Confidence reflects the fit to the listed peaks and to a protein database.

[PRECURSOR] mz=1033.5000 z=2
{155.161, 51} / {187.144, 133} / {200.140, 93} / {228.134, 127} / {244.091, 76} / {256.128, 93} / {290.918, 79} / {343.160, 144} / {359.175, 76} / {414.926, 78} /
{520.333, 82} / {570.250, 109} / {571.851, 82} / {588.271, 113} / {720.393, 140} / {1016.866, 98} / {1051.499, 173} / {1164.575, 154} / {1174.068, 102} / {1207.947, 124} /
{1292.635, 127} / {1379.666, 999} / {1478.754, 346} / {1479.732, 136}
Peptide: SSVQDAVSQLDSELMDITK, probability 90%
Formula: C85H144N22O35S
Calculated monoisotopic mass: 2064.9885 Da
Mass error: -1.5 ppm
Share of listed intensity explained: 69%
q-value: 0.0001
Protein match: Nuclear pore complex protein Nup155 (NUP155, O75694)
Species: Homo sapiens
Measured neutral mass: 2064.985 Da
Specificity: one end was not made by the enzyme
Residues the ladder does not order: S1-A6, D11-E13, L14-K19
Peak labels: 720.393: y6, 1051.499: y9, 1164.575: y10, 1292.635: y11, 1379.666: y12, 1478.754: y13, 256.128: b3-H2O, 570.250: b6-H2O, 200.140: int(VQ-CO), 228.134: int(VQ), 244.091: int(QD), 343.160: int(VQD)

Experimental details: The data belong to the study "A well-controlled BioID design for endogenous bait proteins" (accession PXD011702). The material is from Homo sapiens. Sample conditions: strain: HCT116; material: cells; treatment: doxorubicin and biotin; dose: doxorubicin 1 µM; biotin 50 µM; time: 24 h; medium: McCoy's 5A with dialyzed FBS; extract: streptavidin enrichment of biotinylated proteins. Protease used: trypsin. Data were collected on Q Exactive. Note that fragments of known charge are reported as if singly charged.